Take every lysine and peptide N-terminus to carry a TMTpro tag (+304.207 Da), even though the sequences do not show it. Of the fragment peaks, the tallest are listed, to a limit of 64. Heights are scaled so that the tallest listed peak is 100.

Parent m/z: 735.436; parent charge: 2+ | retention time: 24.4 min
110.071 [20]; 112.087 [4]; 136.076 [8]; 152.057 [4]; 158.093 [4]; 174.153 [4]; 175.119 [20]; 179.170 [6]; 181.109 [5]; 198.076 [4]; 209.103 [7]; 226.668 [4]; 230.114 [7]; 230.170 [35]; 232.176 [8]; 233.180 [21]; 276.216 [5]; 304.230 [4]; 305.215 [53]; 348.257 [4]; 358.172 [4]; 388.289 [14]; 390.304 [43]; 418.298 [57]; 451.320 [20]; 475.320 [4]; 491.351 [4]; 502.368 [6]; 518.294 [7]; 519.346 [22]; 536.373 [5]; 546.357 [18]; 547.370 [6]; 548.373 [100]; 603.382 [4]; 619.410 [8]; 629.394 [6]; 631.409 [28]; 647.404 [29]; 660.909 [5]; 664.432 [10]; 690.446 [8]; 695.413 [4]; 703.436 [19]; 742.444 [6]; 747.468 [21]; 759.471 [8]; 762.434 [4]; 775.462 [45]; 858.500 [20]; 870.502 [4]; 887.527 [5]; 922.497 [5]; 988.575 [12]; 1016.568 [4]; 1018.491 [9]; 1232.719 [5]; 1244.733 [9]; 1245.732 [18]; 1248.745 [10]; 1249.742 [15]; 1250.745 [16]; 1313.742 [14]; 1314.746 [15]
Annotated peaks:
451.320: y1+
548.373: y2+
695.413: y3+
418.298: b1+
519.346: b2+
647.404: b3+
775.462: b4+
922.497: b5+
631.409: y3-CH4SO+
759.471: y4-CH4SO+
887.527: y5-CH4SO+
988.575: y6-CH4SO+
629.394: b3-H2O+
858.500: b5-CH4SO+
390.304: a1+
491.351: a2+
619.410: a3+
747.468: a4+
703.436: prec-CH4SO++
358.172: TQQ internal
305.215: whole tag
Suggested sequence: ITQQM[Oxidation]PK (confidence 99%)
Modifications: oxidation on M5 | Chemical formula: C52[13C]14H114N12[15N]4O18S | Calculated monoisotopic mass: 1468.8569 Da | Share of listed intensity explained: 57% | Bond coverage: 6 of 6 | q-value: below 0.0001 | Observed mass: 1468.857 Da | Order taken from the database: none

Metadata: Species of origin: Homo sapiens. Sample details: strain: LNCaP; material: nuclear lysate. Protein digestion was performed with trypsin. Which instrument and fragmentation? Orbitrap Exploris 480 and HCD.